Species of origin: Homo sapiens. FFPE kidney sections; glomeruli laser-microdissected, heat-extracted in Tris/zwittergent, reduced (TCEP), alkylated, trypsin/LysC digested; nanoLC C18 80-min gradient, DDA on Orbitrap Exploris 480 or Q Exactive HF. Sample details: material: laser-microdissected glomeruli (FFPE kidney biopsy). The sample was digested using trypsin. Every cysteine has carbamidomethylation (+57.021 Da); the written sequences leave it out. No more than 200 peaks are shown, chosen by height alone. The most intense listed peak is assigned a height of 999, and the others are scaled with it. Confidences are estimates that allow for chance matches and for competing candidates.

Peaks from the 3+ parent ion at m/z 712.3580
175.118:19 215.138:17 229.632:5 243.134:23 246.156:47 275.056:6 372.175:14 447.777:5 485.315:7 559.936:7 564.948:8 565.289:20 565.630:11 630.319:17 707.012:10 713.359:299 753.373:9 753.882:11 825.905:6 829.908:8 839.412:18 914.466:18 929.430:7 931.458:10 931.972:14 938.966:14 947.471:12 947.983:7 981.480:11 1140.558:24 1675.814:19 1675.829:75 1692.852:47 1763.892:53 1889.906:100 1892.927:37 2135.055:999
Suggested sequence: LEEAPGGQGRPEAGRPASEAR 90%
PTMs: none | Calculated monoisotopic mass: 2134.0515 Da | Precursor error: +0.3 ppm | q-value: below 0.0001 | Protein match: Membrane-associated guanylate kinase, WW and PDZ domain-containing protein 2 (MAGI2, Q86UL8) | Residues: 1328-1348 | Protein's organism: Homo sapiens | Neutral mass: 2134.052 Da | Order not fixed by the main ion series: L1-E2, P5-R15, P16-E19
Fragment ions: {"175.12": "y1", "246.16": "y2", "630.32": "y6", "1692.85": "y17", "1763.89": "y18", "1892.93": "y19", "243.13": "b2", "372.18": "b3", "753.37": "b15^2", "1889.91": "b19", "1675.83": "y17-17", "215.14": "a2", "2135.06": "prec"}